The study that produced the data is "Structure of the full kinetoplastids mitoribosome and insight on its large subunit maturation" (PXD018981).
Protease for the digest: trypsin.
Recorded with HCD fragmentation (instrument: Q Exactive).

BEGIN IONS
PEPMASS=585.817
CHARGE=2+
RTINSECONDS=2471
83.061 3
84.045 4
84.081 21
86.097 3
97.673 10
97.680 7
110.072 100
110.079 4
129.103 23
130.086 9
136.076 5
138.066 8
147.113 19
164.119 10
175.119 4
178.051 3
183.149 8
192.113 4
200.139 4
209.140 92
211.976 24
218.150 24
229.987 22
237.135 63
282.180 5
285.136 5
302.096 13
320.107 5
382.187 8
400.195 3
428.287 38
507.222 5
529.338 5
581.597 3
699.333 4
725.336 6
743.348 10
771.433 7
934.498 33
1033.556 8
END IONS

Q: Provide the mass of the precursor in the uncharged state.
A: Take the m/z, subtract 1.00728, multiply what remains by 2, and you get 1169.619 Da.

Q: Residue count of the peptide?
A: Length: 10 residues.

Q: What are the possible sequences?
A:
#1 HVYNQTPLAK	very high, 99%

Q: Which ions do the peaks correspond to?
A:
- Imm-Q-NH3, 84.045
- Imm-K-NH3, 84.081
- Imm-L/I, 86.097
- Imm-H, 110.072
- y1-H2O, 129.103
- y1-NH3, 130.086
- Imm-Y, 136.076
- y1, 147.113
- y2-H2O, 200.139
- a2, 209.140
- y2, 218.150
- b2, 237.135
- PLA internal, 282.180
- b3-H2O, 382.187
- b3, 400.195
- y4, 428.287
- YNQT internal, 507.222
- y5, 529.338
- b6-H2O, 725.336
- b6, 743.348
- y7, 771.433
- y8, 934.498

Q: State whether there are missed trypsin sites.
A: No, none.

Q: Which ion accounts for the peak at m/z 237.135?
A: That peak, m/z 237.135, is b2: the first 2 residues (HV), charge 1+.

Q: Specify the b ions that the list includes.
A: b2, b3 and b6.

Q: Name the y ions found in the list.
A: y1, y2, y4, y5, y7 and y8.